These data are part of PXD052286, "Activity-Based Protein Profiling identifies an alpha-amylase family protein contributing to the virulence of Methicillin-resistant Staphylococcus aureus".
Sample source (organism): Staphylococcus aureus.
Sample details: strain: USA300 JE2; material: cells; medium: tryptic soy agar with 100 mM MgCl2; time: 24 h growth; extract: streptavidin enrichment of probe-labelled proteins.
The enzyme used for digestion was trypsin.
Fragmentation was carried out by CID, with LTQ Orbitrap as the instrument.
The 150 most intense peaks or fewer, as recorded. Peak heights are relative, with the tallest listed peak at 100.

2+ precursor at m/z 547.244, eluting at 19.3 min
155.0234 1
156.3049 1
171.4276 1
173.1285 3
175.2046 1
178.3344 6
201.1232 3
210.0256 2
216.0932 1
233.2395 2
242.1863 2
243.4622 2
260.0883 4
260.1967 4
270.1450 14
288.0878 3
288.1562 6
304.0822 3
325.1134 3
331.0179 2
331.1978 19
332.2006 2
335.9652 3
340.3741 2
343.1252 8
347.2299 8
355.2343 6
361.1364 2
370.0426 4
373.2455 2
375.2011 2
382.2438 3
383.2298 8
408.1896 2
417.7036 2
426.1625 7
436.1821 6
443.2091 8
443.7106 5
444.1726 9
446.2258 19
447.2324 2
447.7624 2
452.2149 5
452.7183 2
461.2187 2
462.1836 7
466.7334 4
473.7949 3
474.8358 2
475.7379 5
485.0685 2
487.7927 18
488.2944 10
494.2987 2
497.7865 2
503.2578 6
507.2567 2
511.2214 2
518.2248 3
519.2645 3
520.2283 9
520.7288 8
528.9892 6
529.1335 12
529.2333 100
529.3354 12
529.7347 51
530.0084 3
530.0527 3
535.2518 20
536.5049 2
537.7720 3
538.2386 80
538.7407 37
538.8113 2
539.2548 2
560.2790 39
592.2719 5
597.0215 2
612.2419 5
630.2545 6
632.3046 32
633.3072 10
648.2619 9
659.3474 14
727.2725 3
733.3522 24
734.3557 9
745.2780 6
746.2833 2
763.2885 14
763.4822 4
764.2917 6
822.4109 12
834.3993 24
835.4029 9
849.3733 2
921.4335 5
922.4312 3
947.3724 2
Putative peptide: DGSTTWDPSK - 99%
Chemical formula: C46H68N12O19
Calculated monoisotopic mass: 1092.4724 Da
Intensity explained: 41%
Bond coverage: 7 of 9
Precursor neutral mass: 1092.473 Da
Order not fixed by the main ion series: D1-G2, P8-S9
Explained peaks: 260.0883 -> b3+, 331.1978 -> y3+, 332.2006 -> y3+ isotope, 343.1252 -> b4-H2O+, 361.1364 -> b4+, 417.7036 -> y7++, 444.1726 -> b5-H2O+, 446.2258 -> y4+, 447.2324 -> y4+ isotope, 452.2149 -> y8-H2O++, 452.7183 -> y8-H2O++ isotope, 461.2187 -> y8++, 462.1836 -> b5+, 538.2386 -> prec-H2O++, 538.7407 -> prec-H2O++ isotope, 630.2545 -> b6-H2O+, 632.3046 -> y5+, 633.3072 -> y5+ isotope, 648.2619 -> b6+, 733.3522 -> y6+, 734.3557 -> y6+ isotope, 745.2780 -> b7-H2O+, 746.2833 -> b7-H2O+ isotope, 763.2885 -> b7+, 764.2917 -> b7+ isotope, 834.3993 -> y7+, 835.4029 -> y7+ isotope, 921.4335 -> y8+, 922.4312 -> y8+ isotope, 947.3724 -> b9+